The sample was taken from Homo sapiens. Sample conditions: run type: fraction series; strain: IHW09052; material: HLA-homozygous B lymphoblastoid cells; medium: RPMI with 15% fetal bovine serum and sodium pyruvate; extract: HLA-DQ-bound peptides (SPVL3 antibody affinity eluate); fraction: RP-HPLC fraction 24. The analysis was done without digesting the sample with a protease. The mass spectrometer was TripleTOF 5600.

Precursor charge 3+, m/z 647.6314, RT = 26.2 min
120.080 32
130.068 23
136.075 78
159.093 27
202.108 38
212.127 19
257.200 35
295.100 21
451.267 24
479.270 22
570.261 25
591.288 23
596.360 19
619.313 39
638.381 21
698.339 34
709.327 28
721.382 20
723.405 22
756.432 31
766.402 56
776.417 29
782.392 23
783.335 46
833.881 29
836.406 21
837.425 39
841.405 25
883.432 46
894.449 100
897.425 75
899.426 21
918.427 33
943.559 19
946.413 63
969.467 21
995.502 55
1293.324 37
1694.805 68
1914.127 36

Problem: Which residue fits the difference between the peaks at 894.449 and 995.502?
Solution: The match is threonine (T): gap 101.053, residue mass 101.048.

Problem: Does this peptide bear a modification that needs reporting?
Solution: Negative.

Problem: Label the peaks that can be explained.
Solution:
619.31: y5
766.40: y6
837.43: y7
894.45: y8
995.50: y9
783.34: b6
946.41: b7
1694.81: b14
897.43: b15²⁺
120.08: Imm-F
136.08: Imm-Y

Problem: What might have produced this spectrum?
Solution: NERYYGYTGAFRCLVE (90%)

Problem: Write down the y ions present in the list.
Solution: y5, y6, y7, y8 and y9.

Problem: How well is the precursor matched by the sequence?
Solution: The error is -8.4 ppm, given a calculated m/z of 647.6368.